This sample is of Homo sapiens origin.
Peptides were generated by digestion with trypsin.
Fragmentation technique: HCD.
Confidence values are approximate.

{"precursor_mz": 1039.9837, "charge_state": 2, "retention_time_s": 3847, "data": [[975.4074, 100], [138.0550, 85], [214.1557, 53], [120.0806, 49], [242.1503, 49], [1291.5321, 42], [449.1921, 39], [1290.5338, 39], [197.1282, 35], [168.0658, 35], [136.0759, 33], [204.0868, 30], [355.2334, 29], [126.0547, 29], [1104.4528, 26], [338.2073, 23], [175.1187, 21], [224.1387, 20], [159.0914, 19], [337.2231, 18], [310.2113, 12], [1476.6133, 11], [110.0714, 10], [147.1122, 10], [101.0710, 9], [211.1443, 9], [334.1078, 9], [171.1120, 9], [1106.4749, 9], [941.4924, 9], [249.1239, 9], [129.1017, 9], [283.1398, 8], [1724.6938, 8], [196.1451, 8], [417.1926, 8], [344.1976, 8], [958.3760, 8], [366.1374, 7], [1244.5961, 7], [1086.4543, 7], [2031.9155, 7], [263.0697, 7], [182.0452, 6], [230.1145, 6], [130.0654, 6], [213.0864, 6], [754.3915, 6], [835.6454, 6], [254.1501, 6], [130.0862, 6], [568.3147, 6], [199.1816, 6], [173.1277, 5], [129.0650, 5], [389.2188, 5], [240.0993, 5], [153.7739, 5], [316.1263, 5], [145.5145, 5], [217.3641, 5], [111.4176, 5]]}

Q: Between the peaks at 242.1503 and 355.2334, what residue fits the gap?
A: Here the gap is 113.0831, a match for leucine or isoleucine (L/I) with its residue mass of 113.0841.

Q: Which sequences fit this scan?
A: QLIFTWWEPWQDC(cam)NR (prob. 99%)

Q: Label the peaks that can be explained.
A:
- 975.4074: y(7)+
- 214.1557: a(2)+
- 120.0806: imm. F
- 242.1503: b(2)+
- 1291.5321: y(9)+ isotope
- 449.1921: y(3)+
- 1290.5338: y(9)+
- 355.2334: b(3)+
- 1104.4528: y(8)+
- 338.2073: b(3)-NH3+
- 175.1187: y(1)+
- 224.1387: b(2)-H2O+
- 159.0914: imm. W
- 337.2231: b(3)-H2O+
- 1476.6133: y(10)+
- 101.0710: a(1)+
- 249.1239: FT internal
- 958.3760: y(7)-NH3+
- 316.1263: WE internal

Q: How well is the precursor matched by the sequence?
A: From the calculated m/z, 1039.9807, an error of +2.9 ppm follows.